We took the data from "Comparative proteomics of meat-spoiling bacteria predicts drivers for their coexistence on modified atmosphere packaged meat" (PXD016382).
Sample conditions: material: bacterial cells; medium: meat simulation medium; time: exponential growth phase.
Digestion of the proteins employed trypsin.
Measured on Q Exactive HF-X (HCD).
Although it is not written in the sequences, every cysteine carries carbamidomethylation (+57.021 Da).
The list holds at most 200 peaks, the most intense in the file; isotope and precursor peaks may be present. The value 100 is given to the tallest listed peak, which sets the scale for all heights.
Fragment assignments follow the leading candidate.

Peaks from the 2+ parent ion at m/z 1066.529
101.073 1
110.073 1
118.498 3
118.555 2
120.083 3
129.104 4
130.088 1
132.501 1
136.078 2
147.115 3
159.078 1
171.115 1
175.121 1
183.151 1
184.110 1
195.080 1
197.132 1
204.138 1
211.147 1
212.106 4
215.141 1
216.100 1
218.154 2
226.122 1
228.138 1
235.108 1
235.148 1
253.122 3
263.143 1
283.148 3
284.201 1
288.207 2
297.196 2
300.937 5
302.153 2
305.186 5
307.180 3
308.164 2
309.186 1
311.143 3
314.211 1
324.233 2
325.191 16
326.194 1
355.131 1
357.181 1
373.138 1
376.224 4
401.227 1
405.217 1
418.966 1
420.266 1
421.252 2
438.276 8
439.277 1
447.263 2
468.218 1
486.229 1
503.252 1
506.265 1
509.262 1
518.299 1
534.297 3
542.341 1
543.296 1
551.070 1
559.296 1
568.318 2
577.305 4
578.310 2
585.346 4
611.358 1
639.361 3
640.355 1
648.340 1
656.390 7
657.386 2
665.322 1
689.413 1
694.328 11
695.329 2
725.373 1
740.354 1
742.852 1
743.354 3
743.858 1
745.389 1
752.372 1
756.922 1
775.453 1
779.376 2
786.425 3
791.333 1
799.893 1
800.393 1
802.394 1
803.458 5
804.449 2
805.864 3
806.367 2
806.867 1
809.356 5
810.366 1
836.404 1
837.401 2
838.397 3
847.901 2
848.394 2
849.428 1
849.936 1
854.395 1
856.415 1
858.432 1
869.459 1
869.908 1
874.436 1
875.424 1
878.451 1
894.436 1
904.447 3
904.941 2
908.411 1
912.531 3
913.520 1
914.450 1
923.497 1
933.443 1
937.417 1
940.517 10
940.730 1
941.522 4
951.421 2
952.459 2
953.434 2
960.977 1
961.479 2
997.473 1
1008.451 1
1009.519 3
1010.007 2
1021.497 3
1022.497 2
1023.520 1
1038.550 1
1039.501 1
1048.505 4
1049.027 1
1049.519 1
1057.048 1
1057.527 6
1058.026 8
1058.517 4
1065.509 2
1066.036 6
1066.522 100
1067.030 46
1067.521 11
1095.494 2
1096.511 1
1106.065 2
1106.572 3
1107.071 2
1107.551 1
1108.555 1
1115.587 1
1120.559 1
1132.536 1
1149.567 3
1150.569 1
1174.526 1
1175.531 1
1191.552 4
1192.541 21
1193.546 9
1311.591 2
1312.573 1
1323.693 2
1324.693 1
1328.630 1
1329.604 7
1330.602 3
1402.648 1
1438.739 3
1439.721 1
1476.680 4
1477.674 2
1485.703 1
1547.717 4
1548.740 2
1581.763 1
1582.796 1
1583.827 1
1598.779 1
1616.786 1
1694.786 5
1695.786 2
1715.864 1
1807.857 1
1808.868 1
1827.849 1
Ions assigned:
147.12	y1 +K
218.15	y2 +A
305.19	y3 +S
376.22	y4 +A
447.26	y5 +A
534.30	y6 +S
694.33	y7 +C
809.36	y8 +N[+0.9840]
937.42	y9 +Q
1008.45	y10 +A
1095.49	y11 +S
1192.54	y12 +P
1329.60	y13 +H
1476.68	y14 +F
1547.72	y15 +A
1694.79	y16 +F
847.90	y16^2
1807.86	y17 +I
904.45	y17^2
960.98	y18^2 +I
1009.52	y19^2 +P
212.11	b2 +NP
325.19	b3 +I
438.28	b4 +I
585.35	b5 +F
656.39	b6 +A
803.46	b7 +F
940.52	b8 +H
1323.69	b12
1438.74	b13 +N[+0.9840]
1598.78	b14 +C
799.89	b14^2
1827.85	b17 +SAA
914.45	b17^2
129.10	y1-H2O
130.09	y1-NH3
791.33	y8-H2O
1174.53	y12-H2O
1311.59	y13-H2O
1312.57	y13-NH3
952.46	y18-NH3^2
195.08	b2-NH3
307.18	b3-H2O
308.16	b3-NH3
420.27	b4-H2O
421.25	b4-NH3
568.32	b5-NH3
639.36	b6-NH3
786.43	b7-NH3
923.50	b8-NH3
869.91	b16-H2O^2
184.11	a2
297.20	a3
1057.53	precursor-H2O^2
1066.52	precursor^2
159.08	int. SA
183.15	int. PI-CO
211.15	int. PI
324.23	int. PII
542.34	int. PIIFA
689.41	int. PIIFAF
101.07	immonium Q
110.07	immonium H
120.08	immonium F
326.19	b3+i
439.28	b4+i
695.33	y7+i
800.39	b14^2+i
810.37	y8+i
904.94	y17^2+i
941.52	b8+i
961.48	y18^2+i
1058.03	precursor-H2O^2+i
1067.03	precursor^2+i
1175.53	y12-H2O+i
1193.55	y12+i
1324.69	b12+i
1330.60	y13+i
1477.67	y14+i
1695.79	y16+i
1808.87	y17+i
First choice: NPIIFAFHPSAQN[+0.9840]CSAASAK, almost certain, 99%
Calculated mass: 2131.0157 Da
Cleavages seen: 19 of 19
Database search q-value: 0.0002
Protein match: Aldehyde-alcohol dehydrogenase (adhE, A0AAW9JXB7)
Location: 145-164
Species: Carnobacterium maltaromaticum
Observed mass: 2131.043 Da
Order taken from the database: none